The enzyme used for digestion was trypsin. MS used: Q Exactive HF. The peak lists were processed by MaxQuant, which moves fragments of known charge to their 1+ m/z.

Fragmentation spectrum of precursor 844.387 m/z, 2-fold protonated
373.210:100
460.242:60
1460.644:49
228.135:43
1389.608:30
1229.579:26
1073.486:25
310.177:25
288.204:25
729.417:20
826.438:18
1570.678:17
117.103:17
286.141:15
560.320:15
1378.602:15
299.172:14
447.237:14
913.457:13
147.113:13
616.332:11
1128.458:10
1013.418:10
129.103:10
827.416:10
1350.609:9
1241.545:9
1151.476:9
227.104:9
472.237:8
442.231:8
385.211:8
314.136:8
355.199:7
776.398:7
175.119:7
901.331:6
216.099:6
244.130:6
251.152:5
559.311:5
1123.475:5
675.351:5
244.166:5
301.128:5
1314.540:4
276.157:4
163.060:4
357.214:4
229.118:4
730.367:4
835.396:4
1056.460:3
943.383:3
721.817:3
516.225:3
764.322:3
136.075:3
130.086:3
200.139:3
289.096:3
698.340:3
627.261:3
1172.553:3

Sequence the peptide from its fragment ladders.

The precursor, m/z 844.387 with charge state 2+, has neutral mass 1686.759 Da.

y ladder, read from the C-terminal end, beginning with water plus a proton (19.018):
y1 147.113: +128.095 = K
y2 310.177: +163.064 = Y
y3 447.237: +137.060 = H
y4 560.320: +113.083 = L/I
y5 675.351: +115.031 = D
y6 776.398: +101.047 = T
y7 913.457: +137.059 = H
y8 1073.486: +160.029 = C(+57.02)
y9 1172.553: +99.067 = V
y10 1229.579: +57.026 = G
y11 1389.608: +160.029 = C(+57.02)
y12 1460.644: +71.036 = A
The whole peptide (MH+) lies 227.12 above the last y ion, matching a gap that fits A + R, or L/I + N, or Q + V (order open)

Series: b; read from: N-terminus; start: a proton (1.007):
b2 228.135: +227.128 = a gap that fits A + R, or L/I + N, or Q + V (order open)
b3 299.172: +71.037 = A
b5 516.225: +217.053 = a gap that fits C(+57.02) + G (order open)
b? 1128.458: +612.233 = unidentified residues
b? 1241.545: +113.087 = L/I
b? 1378.602: +137.057 = H
Mass difference, last b ion to MH+ minus H2O: 291.15 = a gap that fits K + Y (order open)

Partial sequence: <227.128>AC[Carbamidomethyl]GVC[Carbamidomethyl]HTDLHYK. Each L may be isoleucine.

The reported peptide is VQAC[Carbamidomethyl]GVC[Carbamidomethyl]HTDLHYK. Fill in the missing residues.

227.128 Da is VQ, whose residues add up to 227.127.
Peptide mass: 1686.761 Da (calculated).

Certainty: 0.99
Fragment matches:
129.103	y1-18
130.086	y1-17
136.075	immonium Y
147.113	y1
200.139	a2
228.135	b2
229.118	internal DL
251.152	internal LH
289.096	internal AC[Carbamidomethyl]G
299.172	b3
301.128	internal HY
310.177	y2
447.237	y3
516.225	b5
560.320	y4
675.351	y5
721.817	y12-18(2+)
776.398	y6
913.457	y7
1056.460	y8-17
1073.486	y8
1128.458	b10
1172.553	y9
1229.579	y10
1241.545	b11
1350.609	a12
1378.602	b12
1389.608	y11
1460.644	y12